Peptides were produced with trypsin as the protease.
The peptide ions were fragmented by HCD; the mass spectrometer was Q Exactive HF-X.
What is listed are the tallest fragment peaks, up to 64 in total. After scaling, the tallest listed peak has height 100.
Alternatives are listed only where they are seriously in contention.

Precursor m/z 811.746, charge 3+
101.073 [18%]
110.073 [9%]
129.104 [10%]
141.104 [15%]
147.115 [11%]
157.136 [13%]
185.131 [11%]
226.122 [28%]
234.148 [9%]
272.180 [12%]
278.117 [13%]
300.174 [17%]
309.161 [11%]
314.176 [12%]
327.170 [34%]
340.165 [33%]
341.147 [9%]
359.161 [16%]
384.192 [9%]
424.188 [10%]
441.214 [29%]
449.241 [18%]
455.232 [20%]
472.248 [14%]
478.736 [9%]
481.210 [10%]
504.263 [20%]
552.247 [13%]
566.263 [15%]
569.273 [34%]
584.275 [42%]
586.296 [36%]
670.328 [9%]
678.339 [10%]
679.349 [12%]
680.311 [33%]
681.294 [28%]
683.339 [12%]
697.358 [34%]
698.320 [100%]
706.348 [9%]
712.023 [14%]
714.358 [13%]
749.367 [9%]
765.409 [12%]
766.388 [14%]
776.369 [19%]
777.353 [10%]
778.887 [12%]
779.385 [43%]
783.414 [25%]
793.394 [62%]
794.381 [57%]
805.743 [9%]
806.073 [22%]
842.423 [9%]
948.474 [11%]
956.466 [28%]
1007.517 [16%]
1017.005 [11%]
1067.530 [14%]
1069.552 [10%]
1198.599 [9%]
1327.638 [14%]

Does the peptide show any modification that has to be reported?
None.

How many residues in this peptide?
Length: 20 residues.

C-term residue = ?
Lysine, K.

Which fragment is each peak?
- 101.073: imm(Q)
- 110.073: imm(H)
- 129.104: y1-H2O
- 147.115: y1
- 234.148: y2
- 272.180: a2
- 300.174: b2
- 449.241: y4
- 478.736: y8²⁺
- 504.263: b8²⁺
- 569.273: y5-NH3
- 586.296: y5
- 678.339: y17³⁺
- 712.023: y18³⁺
- 714.358: y6
- 765.409: b6
- 805.743: precursor-H2O³⁺
- 806.073: precursor-NH3³⁺
- 842.423: y7
- 948.474: y16²⁺
- 956.466: y8
- 1007.517: b8
- 1017.005: y17²⁺
- 1067.530: y18²⁺
- 1069.552: y9
- 1198.599: y10
- 1327.638: y11

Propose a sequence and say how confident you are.
LWTHNLNQVEEINQQHTNSK
Probability: 99%